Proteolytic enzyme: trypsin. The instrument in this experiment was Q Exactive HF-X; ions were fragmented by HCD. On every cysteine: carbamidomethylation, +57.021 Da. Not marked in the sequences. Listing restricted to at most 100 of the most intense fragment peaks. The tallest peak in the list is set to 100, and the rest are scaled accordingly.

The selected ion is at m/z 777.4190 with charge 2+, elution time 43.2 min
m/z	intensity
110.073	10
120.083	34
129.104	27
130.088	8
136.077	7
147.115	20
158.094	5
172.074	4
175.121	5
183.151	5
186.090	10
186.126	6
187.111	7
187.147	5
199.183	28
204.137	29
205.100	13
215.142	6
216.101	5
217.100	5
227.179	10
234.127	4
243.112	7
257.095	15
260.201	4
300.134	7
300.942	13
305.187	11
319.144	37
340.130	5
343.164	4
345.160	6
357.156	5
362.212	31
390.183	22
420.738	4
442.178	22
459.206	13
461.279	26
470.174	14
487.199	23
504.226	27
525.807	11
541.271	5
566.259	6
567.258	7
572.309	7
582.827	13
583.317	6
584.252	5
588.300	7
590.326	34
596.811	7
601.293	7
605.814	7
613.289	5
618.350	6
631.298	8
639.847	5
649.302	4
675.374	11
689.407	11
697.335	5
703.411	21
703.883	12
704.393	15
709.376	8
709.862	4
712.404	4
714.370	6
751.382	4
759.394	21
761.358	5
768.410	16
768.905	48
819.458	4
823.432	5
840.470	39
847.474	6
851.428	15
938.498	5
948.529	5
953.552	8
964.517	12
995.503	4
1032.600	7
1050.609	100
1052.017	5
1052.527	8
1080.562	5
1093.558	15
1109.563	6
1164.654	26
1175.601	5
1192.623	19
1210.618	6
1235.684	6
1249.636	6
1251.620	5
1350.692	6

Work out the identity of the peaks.
y1 +K: 147.12
y2 +G: 204.14
y3 +T: 305.19
y4 +G: 362.21
y5 +V: 461.28
y6 +E: 590.33
y7 +I: 703.41
y8 +H: 840.47
y8^2+: 420.74
y9 +I: 953.55
y10 +P: 1050.61
y10^2+: 525.81
y11 +N: 1164.65
y11^2+: 582.83
y12 +A: 1235.68
y12^2+: 618.35
y13^2+ +N: 675.37
y14^2+ +G: 703.88
b2 +FG: 205.10
b3 +N: 319.14
b4 +A: 390.18
b5 +N: 504.23
b7 +PI: 714.37
b8 +H: 851.43
b9 +I: 964.52
b10 +E: 1093.56
b11 +V: 1192.62
b11^2+: 596.81
b13 +GT: 1350.69
y1-H2O: 129.10
y1-NH3: 130.09
y2-H2O: 186.13
y2-NH3: 187.11
y6-H2O: 572.31
y10-H2O: 1032.60
b5-NH3: 487.20
b6-NH3: 584.25
b7-NH3: 697.34
b11-NH3: 1175.60
b11-NH3^2+: 588.30
a8: 823.43
parent-H2O^2+: 768.41
parent-NH3^2+: 768.91
int. NA-CO: 158.09
int. GN: 172.07
int. NA: 186.09
int. GTG: 216.10
int. GNA: 243.11
int. NAN: 300.13
int. GNAN: 357.16
int. PIHIEV: 689.41
H immonium: 110.07
F immonium: 120.08

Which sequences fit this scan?
FGNANPIHIEVGTGK (99%)

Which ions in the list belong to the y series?
y1, y2, y3, y4, y5, y6, y7, y8, y9, y10, y11, y12, y13 and y14.

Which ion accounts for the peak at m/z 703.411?
m/z 703.411, ion y7, the last 7 residues (IEVGTGK), charge 1+.

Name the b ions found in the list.
b2, b3, b4, b5, b7, b8, b9, b10, b11 and b13.

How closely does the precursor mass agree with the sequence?
Error +15.2 ppm vs. calculated m/z 777.4072.